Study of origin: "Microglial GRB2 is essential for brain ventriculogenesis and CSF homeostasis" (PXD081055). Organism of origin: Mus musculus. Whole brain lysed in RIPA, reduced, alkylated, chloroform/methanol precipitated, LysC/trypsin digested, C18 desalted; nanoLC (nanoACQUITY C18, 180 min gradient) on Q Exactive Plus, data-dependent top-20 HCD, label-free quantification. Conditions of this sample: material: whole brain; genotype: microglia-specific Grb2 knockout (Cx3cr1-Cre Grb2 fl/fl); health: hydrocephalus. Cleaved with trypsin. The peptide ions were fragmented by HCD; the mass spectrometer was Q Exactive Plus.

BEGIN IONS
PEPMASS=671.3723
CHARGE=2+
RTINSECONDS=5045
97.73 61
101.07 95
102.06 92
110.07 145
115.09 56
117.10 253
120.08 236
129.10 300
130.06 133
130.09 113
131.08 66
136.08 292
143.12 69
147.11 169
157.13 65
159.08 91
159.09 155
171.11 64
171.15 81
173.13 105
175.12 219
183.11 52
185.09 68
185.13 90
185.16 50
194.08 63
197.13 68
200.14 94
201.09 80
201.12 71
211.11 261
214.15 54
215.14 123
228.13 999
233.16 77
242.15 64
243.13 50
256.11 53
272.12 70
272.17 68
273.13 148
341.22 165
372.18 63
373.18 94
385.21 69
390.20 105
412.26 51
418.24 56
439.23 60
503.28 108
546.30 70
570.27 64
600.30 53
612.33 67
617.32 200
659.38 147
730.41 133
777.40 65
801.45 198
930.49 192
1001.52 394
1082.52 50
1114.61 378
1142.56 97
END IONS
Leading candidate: VQIAEAINLQDK (prob. 99%)
Precursor mass error: +0.1 ppm | Explained intensity: 57% | Bonds covered: 9 of 11 | Protein match: GTPase-activating protein and VPS9 domain-containing protein 1 (Gapvd1, Q6PAR5) | Position in protein: 1144-1155 | Order not fixed by the main ion series: V1-Q2, Q10-D11
What each peak is:
imm Q	101.07
imm E	102.06
y1-H2O	129.10
y1-NH3	130.09
y1	147.11
internal IA-CO	157.13
internal IA	185.13
a2	200.14
internal AE	201.09
b2-NH3	211.11
internal QI-CO	214.15
b2	228.13
internal QI	242.15
internal AEA	272.12
b3	341.22
y3-H2O	372.18
internal IAEA	385.21
y3	390.20
b4	412.26
y4	503.28
y5-NH3	600.30
b6	612.33
y5	617.32
y6	730.41
y7	801.45
y8	930.49
y9	1001.52
y10	1114.61